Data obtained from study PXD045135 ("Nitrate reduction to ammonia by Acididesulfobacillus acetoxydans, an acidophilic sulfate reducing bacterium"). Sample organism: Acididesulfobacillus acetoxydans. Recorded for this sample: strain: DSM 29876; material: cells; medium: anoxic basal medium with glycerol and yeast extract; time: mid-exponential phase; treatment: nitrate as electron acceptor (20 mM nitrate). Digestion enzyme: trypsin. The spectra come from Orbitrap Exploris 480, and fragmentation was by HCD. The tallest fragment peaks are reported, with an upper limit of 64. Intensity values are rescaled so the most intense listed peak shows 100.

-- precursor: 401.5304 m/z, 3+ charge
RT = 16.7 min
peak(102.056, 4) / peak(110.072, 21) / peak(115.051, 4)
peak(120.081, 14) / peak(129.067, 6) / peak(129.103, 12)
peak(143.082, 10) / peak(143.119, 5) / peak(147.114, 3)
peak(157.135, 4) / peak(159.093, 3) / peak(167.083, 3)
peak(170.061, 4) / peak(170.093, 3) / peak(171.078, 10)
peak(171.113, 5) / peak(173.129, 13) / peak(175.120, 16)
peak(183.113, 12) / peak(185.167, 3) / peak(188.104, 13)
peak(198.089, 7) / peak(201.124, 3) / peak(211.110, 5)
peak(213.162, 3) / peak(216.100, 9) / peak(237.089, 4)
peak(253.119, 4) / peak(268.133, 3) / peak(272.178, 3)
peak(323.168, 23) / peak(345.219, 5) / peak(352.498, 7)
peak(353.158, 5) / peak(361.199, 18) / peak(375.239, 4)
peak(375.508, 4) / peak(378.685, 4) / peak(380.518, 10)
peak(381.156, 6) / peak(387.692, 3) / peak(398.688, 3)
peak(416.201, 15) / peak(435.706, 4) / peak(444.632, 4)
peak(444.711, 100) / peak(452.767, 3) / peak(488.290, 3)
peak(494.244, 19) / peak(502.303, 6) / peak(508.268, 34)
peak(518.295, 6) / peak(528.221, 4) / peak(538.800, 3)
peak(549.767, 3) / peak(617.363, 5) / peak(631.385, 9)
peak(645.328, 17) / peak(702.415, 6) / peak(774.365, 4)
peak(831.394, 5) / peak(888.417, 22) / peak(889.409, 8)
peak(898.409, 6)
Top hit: NTVGGEHFWR, probability 99%
PTMs: none
Formula: C54H75N17O15
Share of listed intensity explained: 67%
Cleavages seen: 8 of 9
Peak identities:
175.120 → y1
361.199 → y2
508.268 → y3
645.328 → y4
323.168 → y4 2+
774.365 → y5
387.692 → y5 2+
831.394 → y6
416.201 → y6 2+
888.417 → y7
444.711 → y7 2+
494.244 → y8 2+
216.100 → b2
378.685 → y5-H2O 2+
435.706 → y7-H2O 2+
198.089 → b2-H2O
188.104 → a2
115.051 → internal GG
173.129 → internal TV-CO
183.113 → internal TV-H2O
201.124 → internal TV
381.156 → internal GGEH
102.056 → immonium E
110.072 → immonium H
120.081 → immonium F
159.093 → immonium W